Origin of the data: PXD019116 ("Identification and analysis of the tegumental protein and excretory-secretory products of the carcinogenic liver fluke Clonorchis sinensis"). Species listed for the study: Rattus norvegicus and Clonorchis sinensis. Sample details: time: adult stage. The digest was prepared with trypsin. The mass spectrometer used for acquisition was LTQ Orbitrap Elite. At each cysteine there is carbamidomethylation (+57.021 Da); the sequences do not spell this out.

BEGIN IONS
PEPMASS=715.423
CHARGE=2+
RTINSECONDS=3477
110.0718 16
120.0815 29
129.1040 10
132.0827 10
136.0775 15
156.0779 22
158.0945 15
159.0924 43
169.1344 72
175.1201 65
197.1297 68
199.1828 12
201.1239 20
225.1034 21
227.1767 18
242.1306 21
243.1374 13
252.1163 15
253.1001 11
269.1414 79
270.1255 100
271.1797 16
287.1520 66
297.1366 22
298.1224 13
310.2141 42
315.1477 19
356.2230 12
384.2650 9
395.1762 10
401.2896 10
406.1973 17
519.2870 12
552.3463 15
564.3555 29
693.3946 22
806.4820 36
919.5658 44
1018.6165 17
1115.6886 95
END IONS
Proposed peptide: QWPVLLEYLLR [99%]
Bonds covered: 7 of 10 | Precursor neutral mass: 1428.831 Da | Residues the ladder does not order: Q1-W2, P3-V4
Fragment assignments:
y1: 175.12
y3: 401.29
y4: 564.36
y5: 693.39
y6: 806.48
y7: 919.57
y9: 1115.69
b2: 315.15
y1-NH3: 158.09
y2-NH3: 271.18
y3-NH3: 384.27
b2-H2O: 297.14
b2-NH3: 298.12
b3-NH3: 395.18
a2: 287.15
int(PV-CO): 169.13
int(PV): 197.13
int(LL-CO): 199.18
int(LL): 227.18
int(LE): 243.14
int(PVL): 310.21
int(LLE): 356.22
int(LEY): 406.20
int(LLEY): 519.29
int(PVLLE): 552.35
immonium Y: 136.08
immonium W: 159.09